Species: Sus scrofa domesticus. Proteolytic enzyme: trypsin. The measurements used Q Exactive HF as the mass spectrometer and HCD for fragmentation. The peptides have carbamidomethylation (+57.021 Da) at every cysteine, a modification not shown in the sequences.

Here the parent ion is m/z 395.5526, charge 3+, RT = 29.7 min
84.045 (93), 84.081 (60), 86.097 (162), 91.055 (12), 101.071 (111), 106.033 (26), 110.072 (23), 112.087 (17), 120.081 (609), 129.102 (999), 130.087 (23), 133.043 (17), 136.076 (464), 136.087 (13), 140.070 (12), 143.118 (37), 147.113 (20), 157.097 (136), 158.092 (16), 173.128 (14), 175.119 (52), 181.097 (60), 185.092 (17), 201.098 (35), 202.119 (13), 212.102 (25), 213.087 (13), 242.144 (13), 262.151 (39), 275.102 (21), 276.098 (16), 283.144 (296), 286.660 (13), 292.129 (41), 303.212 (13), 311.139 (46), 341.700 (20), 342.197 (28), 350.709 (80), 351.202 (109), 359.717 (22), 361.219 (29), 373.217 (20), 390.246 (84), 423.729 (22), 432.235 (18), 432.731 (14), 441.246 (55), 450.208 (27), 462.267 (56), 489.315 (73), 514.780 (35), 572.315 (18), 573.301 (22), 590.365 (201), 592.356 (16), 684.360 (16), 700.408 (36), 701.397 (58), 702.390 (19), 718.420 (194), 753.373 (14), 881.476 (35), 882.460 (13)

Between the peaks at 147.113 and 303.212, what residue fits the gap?
The observed gap, 156.099, agrees with the residue mass of arginine (R), 156.101.

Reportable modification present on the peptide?
No, there is none to report.

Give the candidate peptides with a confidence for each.
GVFYQTVSRK
Confidence in the match: firm, 99%

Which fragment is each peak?
Q-NH3 immonium 84.045; K-NH3 immonium 84.081; Q immonium 101.071; R-NH3 immonium 112.087; F immonium 120.081; a2+ 129.102; y1-NH3+ 130.087; Y immonium 136.076; y1+ 147.113; b2+ 157.097; internal FY-CO 283.144; internal YQ 292.129; y2+ 303.212; internal FY 311.139; y6-H2O++ 350.709; y6-NH3++ 351.202; y6++ 359.717; y3-NH3+ 373.217; y3+ 390.246; y7-NH3++ 432.731; y7++ 441.246; y4+ 489.315; y8++ 514.780; y5+ 590.365; y6-H2O+ 700.408; y6-NH3+ 701.397; y6+ 718.420

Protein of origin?
Collagen alpha-1(VI) chain (A0A480QX91), residues 1136 to 1145; it is shared, with other genes numbering 6.

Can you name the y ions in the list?
y1, y2, y3, y4, y5, y6, y7 and y8.

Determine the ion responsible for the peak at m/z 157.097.
m/z: 157.097 | Ion: b2+ | Description: the first 2 residues (GV), charge 1+